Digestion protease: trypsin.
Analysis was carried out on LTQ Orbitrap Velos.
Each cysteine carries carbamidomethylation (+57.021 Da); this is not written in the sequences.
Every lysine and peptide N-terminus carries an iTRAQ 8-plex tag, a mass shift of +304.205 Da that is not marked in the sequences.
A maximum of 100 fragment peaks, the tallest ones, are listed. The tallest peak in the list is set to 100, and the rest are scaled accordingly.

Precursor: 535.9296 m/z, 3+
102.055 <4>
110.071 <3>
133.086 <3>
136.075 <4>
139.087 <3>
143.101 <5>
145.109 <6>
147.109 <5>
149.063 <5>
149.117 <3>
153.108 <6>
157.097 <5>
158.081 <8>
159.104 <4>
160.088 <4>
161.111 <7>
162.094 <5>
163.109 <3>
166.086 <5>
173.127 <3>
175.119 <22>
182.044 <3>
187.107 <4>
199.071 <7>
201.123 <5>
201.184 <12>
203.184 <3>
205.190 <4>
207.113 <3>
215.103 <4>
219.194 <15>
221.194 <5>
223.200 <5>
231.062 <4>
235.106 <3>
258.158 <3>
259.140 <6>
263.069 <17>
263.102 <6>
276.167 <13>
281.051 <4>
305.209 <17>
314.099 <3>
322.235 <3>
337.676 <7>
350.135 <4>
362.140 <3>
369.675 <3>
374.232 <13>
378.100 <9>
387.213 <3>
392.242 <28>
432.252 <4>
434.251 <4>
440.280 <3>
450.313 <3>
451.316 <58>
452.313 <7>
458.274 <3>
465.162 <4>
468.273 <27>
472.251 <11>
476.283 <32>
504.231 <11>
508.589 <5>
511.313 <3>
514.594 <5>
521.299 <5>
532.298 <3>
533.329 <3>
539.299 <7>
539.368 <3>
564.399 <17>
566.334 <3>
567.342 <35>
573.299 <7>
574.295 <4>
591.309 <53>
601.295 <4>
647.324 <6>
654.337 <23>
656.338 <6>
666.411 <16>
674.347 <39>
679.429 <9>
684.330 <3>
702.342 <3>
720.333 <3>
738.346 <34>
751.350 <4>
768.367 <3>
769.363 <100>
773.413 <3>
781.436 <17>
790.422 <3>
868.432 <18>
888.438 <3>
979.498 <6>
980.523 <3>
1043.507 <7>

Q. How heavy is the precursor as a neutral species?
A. Take the m/z, subtract 1.00728, multiply what remains by 3, and you get 1604.767 Da.

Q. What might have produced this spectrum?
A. SFDDVM[+15.9949]DTVTR [firm]

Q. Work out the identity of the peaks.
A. 175.119 (y1+); 276.167 (y2+); 476.283 (y4+); 591.309 (y5+); 738.346 (y6+); 369.675 (y6++); 392.242 (b1+); 654.337 (b3+); 769.363 (b4+); 868.432 (b5+); 258.158 (y2-H2O+); 259.140 (y2-NH3+); 458.274 (y4-H2O+); 573.299 (y5-H2O+); 674.347 (y6-CH4SO+); 720.333 (y6-H2O+); 337.676 (y6-CH4SO++); 773.413 (y7-CH4SO+); 888.438 (y8-CH4SO+); 521.299 (b2-H2O+); 751.350 (b4-H2O+); 511.313 (a2+); 514.594 (precursor-CH4SO+++); 362.140 (internal DVM[+15.9949])

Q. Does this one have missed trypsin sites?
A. No missed sites.

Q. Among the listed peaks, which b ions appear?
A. b1, b3, b4 and b5.

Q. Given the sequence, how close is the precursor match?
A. The theoretical m/z is 535.9292, which gives an error of +0.7 ppm.